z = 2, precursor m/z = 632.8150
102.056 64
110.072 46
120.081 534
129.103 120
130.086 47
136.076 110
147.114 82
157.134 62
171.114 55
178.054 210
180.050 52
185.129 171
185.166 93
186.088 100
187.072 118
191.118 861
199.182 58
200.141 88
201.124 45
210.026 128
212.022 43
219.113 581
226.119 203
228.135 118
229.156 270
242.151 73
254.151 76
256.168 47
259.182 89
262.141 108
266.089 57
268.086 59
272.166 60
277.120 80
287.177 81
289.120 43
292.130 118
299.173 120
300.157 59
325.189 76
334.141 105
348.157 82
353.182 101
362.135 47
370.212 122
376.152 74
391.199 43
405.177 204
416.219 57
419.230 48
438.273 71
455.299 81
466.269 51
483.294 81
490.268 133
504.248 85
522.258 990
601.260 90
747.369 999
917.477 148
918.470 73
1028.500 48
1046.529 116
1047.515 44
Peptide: AFEGIPQPYDK
Est. probability: 99%
Elemental formula: C59H85N13O18
Precursor mass error: +1.5 ppm
Explained intensity: 64%
Bond coverage: 7 of 10
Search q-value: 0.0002
Observed mass: 1263.615 Da
Residues whose order the peaks leave open: A1-F2, P6-Q7, P8-Y9
Peak identities: Imm-E = 102.056; Imm-F = 120.081; y1-18 = 129.103; y1-17 = 130.086; Imm-Y = 136.076; y1 = 147.114; int(GI) = 171.114; int(EG) = 187.072; a2 = 191.118; b2 = 219.113; int(PQ) = 226.119; y2 = 262.141; int(FE) = 277.120; int(EGI) = 300.157; int(FEG) = 334.141; b3 = 348.157; int(PYD) = 376.152; b4 = 405.177; y4-18 = 504.248; y4 = 522.258; int(PQPYD) = 601.260; y6 = 747.369; y8 = 917.477; y9-18 = 1028.500; y9 = 1046.529

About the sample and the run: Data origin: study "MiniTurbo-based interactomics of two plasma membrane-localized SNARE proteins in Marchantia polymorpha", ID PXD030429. Material from Marchantia polymorpha was analysed. The enzyme used for digestion was trypsin. Instrument: Q Exactive, HCD.